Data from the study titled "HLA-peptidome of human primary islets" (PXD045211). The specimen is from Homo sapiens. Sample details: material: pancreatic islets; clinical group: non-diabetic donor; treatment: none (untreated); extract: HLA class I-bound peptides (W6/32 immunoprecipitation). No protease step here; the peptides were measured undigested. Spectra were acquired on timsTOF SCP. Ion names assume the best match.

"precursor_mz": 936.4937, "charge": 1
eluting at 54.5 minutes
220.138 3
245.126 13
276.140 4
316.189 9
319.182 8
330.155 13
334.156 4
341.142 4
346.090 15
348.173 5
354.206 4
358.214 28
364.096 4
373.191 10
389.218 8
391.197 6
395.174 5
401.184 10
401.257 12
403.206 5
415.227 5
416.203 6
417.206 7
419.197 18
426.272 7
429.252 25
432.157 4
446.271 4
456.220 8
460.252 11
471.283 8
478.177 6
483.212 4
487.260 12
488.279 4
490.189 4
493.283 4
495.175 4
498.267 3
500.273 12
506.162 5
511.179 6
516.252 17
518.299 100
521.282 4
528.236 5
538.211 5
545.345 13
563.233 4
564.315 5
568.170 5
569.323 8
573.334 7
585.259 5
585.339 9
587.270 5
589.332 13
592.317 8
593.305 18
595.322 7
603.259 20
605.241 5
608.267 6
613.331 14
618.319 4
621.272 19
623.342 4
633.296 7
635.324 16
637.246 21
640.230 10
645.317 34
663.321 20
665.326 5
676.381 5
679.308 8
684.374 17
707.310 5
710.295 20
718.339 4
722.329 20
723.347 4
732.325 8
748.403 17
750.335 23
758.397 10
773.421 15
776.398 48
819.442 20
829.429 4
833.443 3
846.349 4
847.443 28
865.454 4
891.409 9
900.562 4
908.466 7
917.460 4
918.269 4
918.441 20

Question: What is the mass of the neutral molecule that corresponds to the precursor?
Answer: Take the m/z, subtract 1.00728, multiply what remains by 1, and you get 935.486 Da.

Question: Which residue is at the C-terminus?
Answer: A = alanine.

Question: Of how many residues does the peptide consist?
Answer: It contains 9 residues.

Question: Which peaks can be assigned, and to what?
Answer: 518.299 y5, 776.398 b7, 645.317 b6-18, 847.443 b8, 358.214 internal PFL, 429.252 internal APFL, 819.442 a8, 663.321 b6, 419.197 b4, 748.403 a7, 516.252 b5, 635.324 a6, 773.421 y8, 613.331 internal PSAPFL, 589.332 y6, 401.184 b4-18, 758.397 b7-18, 391.197 a4, 403.206 internal SAPF, 676.381 y7, 829.429 b8-18

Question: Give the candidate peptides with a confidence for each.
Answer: YPSAPFLAA
Confidence in the match: almost certain, 99%
Alternatives: -

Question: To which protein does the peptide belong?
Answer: Phospholipase ABHD3 (ABHD3, Q8WU67), residues 209 to 217.